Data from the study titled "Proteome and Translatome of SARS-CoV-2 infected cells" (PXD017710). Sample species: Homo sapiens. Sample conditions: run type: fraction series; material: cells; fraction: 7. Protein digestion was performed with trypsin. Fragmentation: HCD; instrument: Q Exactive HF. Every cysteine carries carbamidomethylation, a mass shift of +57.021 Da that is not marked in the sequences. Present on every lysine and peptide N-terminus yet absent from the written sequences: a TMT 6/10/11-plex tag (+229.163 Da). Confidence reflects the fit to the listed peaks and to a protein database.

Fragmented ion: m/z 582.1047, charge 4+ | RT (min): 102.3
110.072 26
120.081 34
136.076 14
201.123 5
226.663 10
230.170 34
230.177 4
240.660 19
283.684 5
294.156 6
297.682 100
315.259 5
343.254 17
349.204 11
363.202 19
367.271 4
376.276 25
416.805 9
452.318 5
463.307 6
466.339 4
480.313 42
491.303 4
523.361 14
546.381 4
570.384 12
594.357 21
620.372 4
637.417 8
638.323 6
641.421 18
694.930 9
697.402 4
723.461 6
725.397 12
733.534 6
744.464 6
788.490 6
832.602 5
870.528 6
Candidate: LHNMIVDLDNVVKK, probability 99%
PTMs: only the fixed ones
Formula: C96[13C]12H184N23[15N]3O27S
Monoisotopic mass: 2324.3859 Da
Precursor mass error: +1.6 ppm
Backbone bonds with an ion: 12 of 13
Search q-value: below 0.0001
From protein: MICOS complex subunit MIC60 (IMMT, Q16891)
Position in protein: 331-344
Peaks accounted for:
b3(2+)	297.682
b2	480.313
whole tag	230.170
imm H	110.072
y1	376.276
b3	594.357
b2(2+)	240.660
b4(2+)	363.202
b1	343.254
y5(2+)	523.361
b4	725.397
y8(2+)	694.930
y3(2+)	416.805
y7(2+)	637.417
y9(2+)	744.464
y2	733.534
a1	315.259
a2	452.318
y3	832.602
y4(2+)	466.339
y2(2+)	367.271
a4	697.402